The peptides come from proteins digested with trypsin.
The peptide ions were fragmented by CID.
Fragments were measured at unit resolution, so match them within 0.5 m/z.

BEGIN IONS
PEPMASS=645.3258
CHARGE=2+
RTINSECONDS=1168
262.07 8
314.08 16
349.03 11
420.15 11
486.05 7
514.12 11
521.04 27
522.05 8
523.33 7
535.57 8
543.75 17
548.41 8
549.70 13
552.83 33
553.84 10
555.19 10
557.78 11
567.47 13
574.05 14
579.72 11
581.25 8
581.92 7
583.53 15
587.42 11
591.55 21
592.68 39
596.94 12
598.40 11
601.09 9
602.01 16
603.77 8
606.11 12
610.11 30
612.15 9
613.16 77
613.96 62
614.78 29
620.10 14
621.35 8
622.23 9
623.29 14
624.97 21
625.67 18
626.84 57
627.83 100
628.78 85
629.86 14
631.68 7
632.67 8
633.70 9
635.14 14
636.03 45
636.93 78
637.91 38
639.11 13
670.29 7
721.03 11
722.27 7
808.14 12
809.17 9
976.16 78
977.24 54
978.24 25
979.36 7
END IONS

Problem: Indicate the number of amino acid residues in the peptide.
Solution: Peptide length = 13 residues.

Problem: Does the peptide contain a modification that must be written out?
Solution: No, nothing to report.

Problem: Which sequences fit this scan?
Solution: ANQPASTVTASSR
Assignment confidence: 99%
Lower-ranked matches: none in contention

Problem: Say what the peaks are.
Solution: 262.07 [y2 +SR], 349.03 [y3 +S], 420.15 [y4 +A], 521.04 [y5 +T], 620.10 [y6 +V], 721.03 [y7 +T], 808.14 [y8 +S], 976.16 [y10 +PA], 552.83 [y11²⁺ +Q], 610.11 [y12²⁺ +N], 314.08 [b3 +ANQ], 670.29 [b7], 636.03 [prec-H2O²⁺], 522.05 [y5+i], 977.24 [y10+i]